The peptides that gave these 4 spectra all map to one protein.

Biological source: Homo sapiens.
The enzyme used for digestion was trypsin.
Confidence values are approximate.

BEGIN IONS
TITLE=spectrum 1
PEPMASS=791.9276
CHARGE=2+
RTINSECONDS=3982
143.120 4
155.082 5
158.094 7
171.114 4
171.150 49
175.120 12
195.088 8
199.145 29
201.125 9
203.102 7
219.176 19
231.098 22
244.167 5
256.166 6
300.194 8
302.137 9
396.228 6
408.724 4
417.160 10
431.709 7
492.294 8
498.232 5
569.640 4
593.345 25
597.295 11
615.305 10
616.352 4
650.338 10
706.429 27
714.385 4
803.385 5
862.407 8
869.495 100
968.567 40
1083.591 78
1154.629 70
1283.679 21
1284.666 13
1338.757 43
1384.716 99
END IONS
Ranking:
- VVTEADVYITFGIR (confidence 0.99)
Matched peaks:
* 143.120 = internal-GI-CO
* 158.094 = y1-NH3
* 171.114 = internal-GI
* 171.150 = a2
* 175.120 = y1
* 199.145 = b2
* 201.125 = internal-VT
* 203.102 = internal-TE-CO
* 231.098 = internal-TE
* 300.194 = b3
* 302.137 = internal-TEA
* 492.294 = y4
* 593.345 = y5
* 597.295 = b6-H2O
* 615.305 = b6
* 706.429 = y6
* 869.495 = y7
* 968.567 = y8
* 1083.591 = y9
* 1154.629 = y10
* 1283.679 = y11
* 1384.716 = y12

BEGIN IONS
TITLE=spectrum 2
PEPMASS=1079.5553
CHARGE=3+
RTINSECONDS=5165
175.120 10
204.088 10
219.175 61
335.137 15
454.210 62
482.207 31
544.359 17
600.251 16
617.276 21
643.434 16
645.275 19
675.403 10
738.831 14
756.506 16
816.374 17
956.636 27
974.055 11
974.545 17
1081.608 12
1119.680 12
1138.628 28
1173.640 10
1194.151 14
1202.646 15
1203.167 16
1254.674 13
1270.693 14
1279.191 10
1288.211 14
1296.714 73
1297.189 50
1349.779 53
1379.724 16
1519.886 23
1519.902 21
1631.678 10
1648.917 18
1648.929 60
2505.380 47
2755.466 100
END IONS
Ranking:
- YGGGFYSTQDTINAIEGLTEYSLLVKQLR (confidence 0.99)
Matched peaks:
* 175.120 = y1
* 335.137 = b4
* 454.210 = a5
* 482.207 = b5
* 544.359 = y4
* 617.276 = a6
* 643.434 = y5
* 645.275 = b6
* 675.403 = y11(2+)
* 756.506 = y6
* 956.636 = y8
* 974.055 = y17(2+)
* 1119.680 = y9
* 1138.628 = y20(2+)
* 1194.151 = y21-NH3(2+)
* 1202.646 = y21(2+)
* 1288.211 = y23-NH3(2+)
* 1296.714 = y23(2+)
* 1349.779 = y11
* 1519.886 = y13
* 1648.929 = y14
* 2505.380 = y22
* 2755.466 = y24

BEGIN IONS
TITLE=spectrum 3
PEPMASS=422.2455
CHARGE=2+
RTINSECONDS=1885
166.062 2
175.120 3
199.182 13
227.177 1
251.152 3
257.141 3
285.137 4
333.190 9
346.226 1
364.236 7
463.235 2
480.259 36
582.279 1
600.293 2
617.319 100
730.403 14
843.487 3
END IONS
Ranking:
- IIHFGTR (confidence 0.99)
Matched peaks:
* 175.120 = y1
* 199.182 = a2
* 227.177 = b2
* 251.152 = internal-IH
* 257.141 = internal-HF-CO
* 285.137 = internal-HF
* 333.190 = y3
* 346.226 = b3-H2O
* 364.236 = b3
* 463.235 = y4-NH3
* 480.259 = y4
* 600.293 = y5-NH3
* 617.319 = y5
* 730.403 = y6
* 843.487 = precursor

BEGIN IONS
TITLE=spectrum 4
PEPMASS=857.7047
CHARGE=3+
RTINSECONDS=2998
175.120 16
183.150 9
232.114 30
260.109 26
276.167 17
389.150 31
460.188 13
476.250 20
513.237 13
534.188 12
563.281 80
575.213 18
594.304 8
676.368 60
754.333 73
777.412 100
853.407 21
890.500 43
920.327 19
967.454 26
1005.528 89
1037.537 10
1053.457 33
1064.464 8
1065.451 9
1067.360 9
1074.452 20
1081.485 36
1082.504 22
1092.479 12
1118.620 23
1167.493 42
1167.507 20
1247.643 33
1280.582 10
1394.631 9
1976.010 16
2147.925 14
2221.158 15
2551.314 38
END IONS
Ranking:
- C(+57.02)VEADC(+57.02)GQM(+15.99)QEELDLTISAETR (confidence 0.99)
Matched peaks:
* 175.120 = y1
* 232.114 = a2
* 260.109 = b2
* 276.167 = y2
* 389.150 = b3
* 460.188 = b4
* 476.250 = y4
* 534.188 = internal-M(+15.99)QEE
* 563.281 = y5
* 575.213 = b5
* 676.368 = y6
* 777.412 = y7
* 890.500 = y8
* 920.327 = b8
* 1005.528 = y9
* 1067.360 = b9
* 1118.620 = y10
* 1247.643 = y11

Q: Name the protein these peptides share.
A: Complement C5 (C5, P01031).